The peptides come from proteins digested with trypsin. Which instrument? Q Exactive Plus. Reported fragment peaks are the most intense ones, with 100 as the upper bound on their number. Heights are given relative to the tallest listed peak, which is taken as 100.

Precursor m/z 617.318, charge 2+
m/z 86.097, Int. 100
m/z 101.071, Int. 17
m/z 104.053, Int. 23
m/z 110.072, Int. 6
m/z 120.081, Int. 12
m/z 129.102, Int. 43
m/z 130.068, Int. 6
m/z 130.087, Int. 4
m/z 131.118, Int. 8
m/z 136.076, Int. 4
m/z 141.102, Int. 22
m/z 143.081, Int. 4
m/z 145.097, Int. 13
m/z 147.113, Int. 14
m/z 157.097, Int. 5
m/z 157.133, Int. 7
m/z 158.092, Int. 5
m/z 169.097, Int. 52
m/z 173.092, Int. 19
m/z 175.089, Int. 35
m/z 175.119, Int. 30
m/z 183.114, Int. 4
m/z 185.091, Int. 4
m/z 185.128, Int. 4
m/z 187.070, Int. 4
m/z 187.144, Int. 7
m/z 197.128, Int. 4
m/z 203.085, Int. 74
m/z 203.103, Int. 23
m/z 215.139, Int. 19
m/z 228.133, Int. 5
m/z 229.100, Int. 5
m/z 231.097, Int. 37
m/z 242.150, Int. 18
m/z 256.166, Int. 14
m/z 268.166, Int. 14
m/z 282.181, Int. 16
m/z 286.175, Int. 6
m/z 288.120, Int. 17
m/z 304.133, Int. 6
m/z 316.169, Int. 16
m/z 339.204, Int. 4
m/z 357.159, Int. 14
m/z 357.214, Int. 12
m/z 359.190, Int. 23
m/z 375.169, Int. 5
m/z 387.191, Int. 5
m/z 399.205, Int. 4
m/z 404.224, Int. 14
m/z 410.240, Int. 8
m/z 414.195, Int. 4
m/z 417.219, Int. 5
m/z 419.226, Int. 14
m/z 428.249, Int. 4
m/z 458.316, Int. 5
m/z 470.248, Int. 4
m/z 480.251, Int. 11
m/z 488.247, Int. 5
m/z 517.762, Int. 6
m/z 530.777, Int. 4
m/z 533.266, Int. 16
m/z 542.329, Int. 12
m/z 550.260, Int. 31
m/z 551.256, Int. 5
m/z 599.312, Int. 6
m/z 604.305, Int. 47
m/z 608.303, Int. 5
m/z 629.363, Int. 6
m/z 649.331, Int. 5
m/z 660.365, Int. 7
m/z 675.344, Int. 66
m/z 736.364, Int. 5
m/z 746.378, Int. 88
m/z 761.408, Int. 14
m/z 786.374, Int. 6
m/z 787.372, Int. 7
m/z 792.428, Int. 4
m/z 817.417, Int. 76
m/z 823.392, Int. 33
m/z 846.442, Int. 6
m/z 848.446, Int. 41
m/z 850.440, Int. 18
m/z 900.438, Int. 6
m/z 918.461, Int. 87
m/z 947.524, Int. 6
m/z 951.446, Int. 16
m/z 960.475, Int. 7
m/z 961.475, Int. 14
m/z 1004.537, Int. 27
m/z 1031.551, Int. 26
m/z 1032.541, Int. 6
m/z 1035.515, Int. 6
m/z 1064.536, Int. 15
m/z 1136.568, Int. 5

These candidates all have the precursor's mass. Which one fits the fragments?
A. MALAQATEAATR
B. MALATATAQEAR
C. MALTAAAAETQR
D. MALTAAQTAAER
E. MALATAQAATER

C

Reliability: very strong, 99%
Peak identities: 86.097 [L/I immonium]; 746.378 [y7]; 918.461 [y9]; 817.417 [y8]; 203.085 [b2]; 675.344 [y6]; 604.305 [y5]; 231.097 [int ET]; 175.089 [a2]; 175.119 [y1]; 1031.551 [y10]; 104.053 [M immonium]; 203.103 [int ET-CO]; 173.092 [int TA]; 215.139 [int LT]; 101.071 [Q immonium]; 316.169 [b3]; 533.266 [y4]; 404.224 [y3]; 268.166 [int ALT-H2O]; 145.097 [int TA-CO]; 357.214 [int ALTA]; 157.133 [int AL-CO]; 187.144 [int LT-CO]; 286.175 [int ALT]; 900.438 [y9-H2O]; 488.247 [b5]; 608.303 [parent-H2O(2+)]; 158.092 [y1-NH3]; 417.219 [b4]; 197.128 [int LT-H2O]; 399.205 [b4-H2O]; 143.081 [int AA]; 470.248 [b5-H2O]; 185.128 [int AL]